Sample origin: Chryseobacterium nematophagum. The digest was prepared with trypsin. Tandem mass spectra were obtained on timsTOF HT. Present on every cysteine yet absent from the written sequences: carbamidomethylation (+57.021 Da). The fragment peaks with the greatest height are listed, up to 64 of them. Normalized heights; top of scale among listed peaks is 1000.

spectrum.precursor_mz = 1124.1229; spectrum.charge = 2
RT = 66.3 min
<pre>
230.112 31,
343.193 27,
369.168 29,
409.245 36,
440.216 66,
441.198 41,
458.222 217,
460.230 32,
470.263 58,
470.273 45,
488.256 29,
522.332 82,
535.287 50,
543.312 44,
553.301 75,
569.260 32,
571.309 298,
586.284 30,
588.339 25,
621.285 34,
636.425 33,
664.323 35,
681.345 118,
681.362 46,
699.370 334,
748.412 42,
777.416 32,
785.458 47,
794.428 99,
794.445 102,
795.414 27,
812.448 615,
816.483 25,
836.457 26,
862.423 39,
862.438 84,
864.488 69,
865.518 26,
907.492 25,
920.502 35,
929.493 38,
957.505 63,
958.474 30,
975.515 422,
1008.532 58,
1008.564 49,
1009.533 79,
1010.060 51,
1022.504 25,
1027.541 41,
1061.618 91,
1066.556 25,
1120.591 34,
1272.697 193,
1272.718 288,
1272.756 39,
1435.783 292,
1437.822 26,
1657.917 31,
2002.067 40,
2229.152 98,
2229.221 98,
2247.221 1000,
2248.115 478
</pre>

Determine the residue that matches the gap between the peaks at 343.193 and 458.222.
The step is 115.029; aspartate (D) has residue mass 115.027 and matches it.

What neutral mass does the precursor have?
In daltons, 2246.231, from (m/z − 1.00728) × 2.

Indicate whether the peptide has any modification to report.
No, there is none to report.

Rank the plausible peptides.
{"TQLDIQIYPNPVTEILYVK": "very high"}

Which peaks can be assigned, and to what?
230.112 b2, 343.193 b3, 409.245 y3, 440.216 b4-H2O, 441.198 b4-NH3, 458.222 b4, 470.263 internal QLDI, 522.332 y4, 543.312 a5, 553.301 b5-H2O, 571.309 b5, 588.339 y10²⁺, 681.362 b6-H2O, 699.370 b6, 794.445 b7-H2O, 795.414 b7-NH3, 812.448 b7, 865.518 y7, 957.505 b8-H2O, 958.474 b8-NH3, 975.515 b8, 1061.618 y9, 1272.718 y11, 1435.783 y12, 2002.067 b17, 2247.221 precursor

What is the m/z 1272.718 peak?
The annotation at m/z 1272.718 is y11, which stands for the last 11 residues (PNPVTEILYVK), charge 1+.

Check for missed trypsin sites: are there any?
No.